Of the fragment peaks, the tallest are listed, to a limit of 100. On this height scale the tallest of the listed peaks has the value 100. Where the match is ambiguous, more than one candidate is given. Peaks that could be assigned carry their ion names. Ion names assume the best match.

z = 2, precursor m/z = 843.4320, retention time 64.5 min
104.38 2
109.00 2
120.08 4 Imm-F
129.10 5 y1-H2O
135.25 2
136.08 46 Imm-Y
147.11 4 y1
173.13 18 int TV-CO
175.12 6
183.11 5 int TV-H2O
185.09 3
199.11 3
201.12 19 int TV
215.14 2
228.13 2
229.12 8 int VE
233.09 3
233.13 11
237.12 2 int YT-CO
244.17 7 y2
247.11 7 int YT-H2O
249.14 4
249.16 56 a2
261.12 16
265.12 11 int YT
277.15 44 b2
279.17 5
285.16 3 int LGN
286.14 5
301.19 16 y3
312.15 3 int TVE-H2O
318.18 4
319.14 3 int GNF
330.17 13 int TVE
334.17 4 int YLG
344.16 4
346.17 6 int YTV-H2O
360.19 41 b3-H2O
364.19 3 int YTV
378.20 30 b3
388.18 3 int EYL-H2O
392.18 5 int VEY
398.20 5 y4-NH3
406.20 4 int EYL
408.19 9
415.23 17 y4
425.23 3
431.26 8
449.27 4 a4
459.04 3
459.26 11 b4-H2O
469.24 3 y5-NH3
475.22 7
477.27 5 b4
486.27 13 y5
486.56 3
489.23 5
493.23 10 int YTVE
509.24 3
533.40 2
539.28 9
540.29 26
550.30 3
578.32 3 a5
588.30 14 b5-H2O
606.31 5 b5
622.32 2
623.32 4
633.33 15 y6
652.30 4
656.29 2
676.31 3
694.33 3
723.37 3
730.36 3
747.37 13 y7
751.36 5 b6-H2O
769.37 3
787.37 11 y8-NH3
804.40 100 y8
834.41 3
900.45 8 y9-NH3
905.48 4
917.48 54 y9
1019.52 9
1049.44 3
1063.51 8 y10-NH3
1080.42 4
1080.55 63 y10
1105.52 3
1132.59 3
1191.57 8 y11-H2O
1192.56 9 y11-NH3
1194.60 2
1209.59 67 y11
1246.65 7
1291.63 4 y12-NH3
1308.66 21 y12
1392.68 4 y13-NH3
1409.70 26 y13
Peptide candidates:
1. LYTVEYLGNFANGPK (prob. 99%)
PTMs: none | Monoisotopic mass: 1684.8461 Da | Matched intensity: 80% | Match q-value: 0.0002 | Protein match: Bleomycin hydrolase (LOC116295917, A0A6P8I4L2) | Observed mass: 1684.849 Da | Order not fixed by the main ion series: L1-Y2

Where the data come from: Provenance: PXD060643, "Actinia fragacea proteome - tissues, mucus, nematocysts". Derived from Actinia fragacea. The sample: material: nematocysts; extract: SDT buffer protein extract, trypsin digest. Digestion enzyme: trypsin. Acquired on Q Exactive HF.